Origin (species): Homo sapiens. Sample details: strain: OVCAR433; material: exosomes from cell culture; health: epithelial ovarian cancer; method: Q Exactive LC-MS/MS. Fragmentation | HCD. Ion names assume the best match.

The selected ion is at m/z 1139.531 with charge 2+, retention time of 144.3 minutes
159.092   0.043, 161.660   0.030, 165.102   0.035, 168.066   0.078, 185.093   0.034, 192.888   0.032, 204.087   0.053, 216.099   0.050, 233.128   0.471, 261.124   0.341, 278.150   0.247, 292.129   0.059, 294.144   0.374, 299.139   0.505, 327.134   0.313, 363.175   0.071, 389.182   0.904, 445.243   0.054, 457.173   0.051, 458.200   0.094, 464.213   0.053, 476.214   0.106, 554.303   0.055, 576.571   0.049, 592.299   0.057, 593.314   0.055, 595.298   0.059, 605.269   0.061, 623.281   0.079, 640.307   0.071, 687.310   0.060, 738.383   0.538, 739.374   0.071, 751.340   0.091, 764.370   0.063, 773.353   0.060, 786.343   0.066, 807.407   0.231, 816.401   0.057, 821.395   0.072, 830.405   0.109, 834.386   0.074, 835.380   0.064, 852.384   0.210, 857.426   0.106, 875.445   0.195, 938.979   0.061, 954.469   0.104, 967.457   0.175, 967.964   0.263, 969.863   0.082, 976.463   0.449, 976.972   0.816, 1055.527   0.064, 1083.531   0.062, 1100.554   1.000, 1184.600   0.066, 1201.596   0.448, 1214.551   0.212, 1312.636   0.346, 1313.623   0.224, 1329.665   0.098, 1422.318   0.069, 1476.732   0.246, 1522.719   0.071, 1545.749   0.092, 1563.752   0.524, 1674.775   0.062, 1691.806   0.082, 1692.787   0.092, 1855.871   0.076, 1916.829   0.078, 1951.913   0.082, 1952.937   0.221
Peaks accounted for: 294.144 y2 | 554.303 y4 | 738.383 y6 | 875.445 y7 | 1100.554 y9 | 1201.596 y10 | 1329.665 y11 | 1476.732 y12 | 1563.752 y13 | 1691.806 y14 | 1951.913 y16 | 976.463 y16^2 | 327.134 b2 | 857.426 y7-H2O | 1083.531 y9-NH3 | 592.299 y10-H2O^2 | 1312.636 y11-NH3 | 1545.749 y13-H2O | 1674.775 y14-NH3 | 967.457 y16-H2O^2 | 967.964 y16-NH3^2 | 299.139 a2 | 185.093 int. PS | 216.099 int. QS | 233.128 int. YP-CO | 261.124 int. YP | 292.129 int. YQ | 363.175 int. PQH | 389.182 int. PYQ | 445.243 int. PSFL | 464.213 int. SFQT | 476.214 int. PYQS | 623.281 int. PYQSF | 751.340 int. PYQSFQ | 976.972 y16^2 isotope
Candidate: YYPYQSFQTPQHPSFLFQ [99%]
PTMs: none; Elemental formula: C111H144N24O29; Explained intensity: 72%; Bonds covered: 11 of 17; Protein match: Galectin-3-binding protein (LGALS3BP, Q08380); Residues: 455-472; Organism: Homo sapiens